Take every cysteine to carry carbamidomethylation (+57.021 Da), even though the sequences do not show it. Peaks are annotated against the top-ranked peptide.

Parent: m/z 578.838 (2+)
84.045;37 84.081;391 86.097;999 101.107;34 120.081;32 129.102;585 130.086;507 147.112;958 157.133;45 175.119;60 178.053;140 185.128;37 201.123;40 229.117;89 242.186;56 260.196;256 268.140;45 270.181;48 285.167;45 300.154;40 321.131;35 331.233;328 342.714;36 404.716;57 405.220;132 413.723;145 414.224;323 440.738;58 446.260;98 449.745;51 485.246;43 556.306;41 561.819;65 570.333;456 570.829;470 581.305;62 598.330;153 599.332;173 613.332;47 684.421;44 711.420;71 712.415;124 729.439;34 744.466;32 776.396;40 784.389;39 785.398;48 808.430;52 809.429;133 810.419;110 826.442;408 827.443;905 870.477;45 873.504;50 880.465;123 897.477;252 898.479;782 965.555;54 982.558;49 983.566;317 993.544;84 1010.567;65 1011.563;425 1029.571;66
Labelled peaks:
147.112	y1+ +K
260.196	y2+ +L
331.233	y3+ +A
446.260	y4+ +D
285.167	b2+ +QR
485.246	b4+ +EA
598.330	b5+ +L
711.420	b6+ +I
826.442	b7+ +D
413.723	b7++
897.477	b8+ +A
1010.567	b9+ +L
129.102	y1-H2O+
130.086	y1-NH3+
242.186	y2-H2O+
268.140	b2-NH3+
581.305	b5-NH3+
808.430	b7-H2O+
404.716	b7-H2O++
993.544	b9-NH3+
570.333	a5+
157.133	internal-AL-CO
185.128	internal-AL
201.123	internal-ID-CO
229.117	internal-ID
300.154	internal-IDA
84.045	immonium E-H2O
84.081	immonium K-NH3
86.097	immonium L/I
101.107	immonium K
Suggested sequence: QREALIDALK
Chance of being right: 0.99
Competing matches: none found
Mods: none | Chemical formula: C50H89N15O16 | Intensity explained: 56% | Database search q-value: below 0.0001 | Taxon: Amycolatopsis mediterranei

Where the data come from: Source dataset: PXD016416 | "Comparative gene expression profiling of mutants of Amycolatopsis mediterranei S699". Sample: Amycolatopsis mediterranei S699. Conditions of this sample: material: cells. The peptides result from digestion with trypsin. Instrument for these spectra: Q Exactive.